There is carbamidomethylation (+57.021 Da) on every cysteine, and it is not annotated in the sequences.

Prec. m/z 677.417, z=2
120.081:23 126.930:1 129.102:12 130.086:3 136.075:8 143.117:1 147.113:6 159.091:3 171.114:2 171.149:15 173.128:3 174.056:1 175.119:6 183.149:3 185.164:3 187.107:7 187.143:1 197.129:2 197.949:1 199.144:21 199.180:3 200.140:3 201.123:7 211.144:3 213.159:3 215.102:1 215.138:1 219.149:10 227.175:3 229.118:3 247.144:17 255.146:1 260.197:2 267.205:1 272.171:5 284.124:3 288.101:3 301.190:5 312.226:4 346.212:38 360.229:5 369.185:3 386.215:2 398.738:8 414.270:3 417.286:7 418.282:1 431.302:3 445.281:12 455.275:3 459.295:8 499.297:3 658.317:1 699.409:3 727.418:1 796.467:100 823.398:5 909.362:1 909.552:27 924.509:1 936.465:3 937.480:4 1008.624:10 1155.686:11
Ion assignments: 796.467 -> y7, 346.212 -> b3, 909.552 -> y8, 120.081 -> immonium F, 199.144 -> b2, 247.144 -> int(VF), 171.149 -> a2, 445.281 -> b4, 1155.686 -> y10, 219.149 -> int(VF-CO), 1008.624 -> y9, 398.738 -> y7 2+, 459.295 -> int(VFVL), 417.286 -> a4, 201.123 -> int(TV), 175.119 -> y1, 360.229 -> int(FVL), 272.171 -> y2, 213.159 -> int(VL), 699.409 -> y6, 185.164 -> int(VL-CO), 173.128 -> int(TV-CO), 499.297 -> y4, 455.275 -> y8 2+, 183.149 -> int(LP-CO), 369.185 -> y3-NH3, 211.144 -> int(LP), 386.215 -> y3, 255.146 -> y2-NH3
Peptide call: VVFVLPTVLNPR
Match probability: 0.99
Elemental formula: C65H108N16O15
Calculated monoisotopic mass: 1352.8180 Da
Matched intensity: 77%
Protein match: von Willebrand factor A domain-containing protein 5A (Vwa5a, A0A2B4SV79)
Residues: 142-153
Species: Stylophora pistillata
Precursor neutral mass: 1352.819 Da
Residues the ladder does not order: T7-V8

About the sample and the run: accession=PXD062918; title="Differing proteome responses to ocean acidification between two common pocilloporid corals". The biological material was derived from Stylophora pistillata. Conditions of this sample: material: whole body tissue; treatment: seawater pCO2 ~940 ppm; time: 62 days; medium: seawater at 28 C; method: Q Exactive HF, label-free. Digestion protease: trypsin. Ion dissociation was performed by HCD.